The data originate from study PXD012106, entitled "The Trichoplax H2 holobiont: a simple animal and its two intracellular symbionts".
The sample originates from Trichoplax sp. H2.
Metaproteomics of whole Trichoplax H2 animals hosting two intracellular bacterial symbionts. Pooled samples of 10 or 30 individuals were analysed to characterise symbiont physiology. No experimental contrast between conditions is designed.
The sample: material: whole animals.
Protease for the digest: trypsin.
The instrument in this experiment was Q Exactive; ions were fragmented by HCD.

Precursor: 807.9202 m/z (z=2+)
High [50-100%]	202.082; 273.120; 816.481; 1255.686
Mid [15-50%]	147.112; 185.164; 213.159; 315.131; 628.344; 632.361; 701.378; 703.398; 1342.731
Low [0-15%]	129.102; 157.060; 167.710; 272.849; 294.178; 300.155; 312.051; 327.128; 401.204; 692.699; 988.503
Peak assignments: 147.112: y1, 632.361: y6, 703.398: y7, 816.481: y8, 1255.686: y12, 628.344: y12++, 1342.731: y13, 202.082: b2, 273.120: b3, 129.102: y1-H2O, 185.164: internal-LV-CO, 213.159: internal-LV, 327.128: internal-PDN
Assignment: SNASPDNLLAGSELVK (90%)
Formula: C68H115N19O26
Precursor mass error: -0.1 ppm
Explained intensity: 78%
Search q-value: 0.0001
Protein match: Enolase (TRIADDRAFT_37880, B3RZY5)
Position in protein: 268-283
Observed mass: 1613.826 Da
Residues the ladder does not order: S1-N2, P5-L8, G11-V15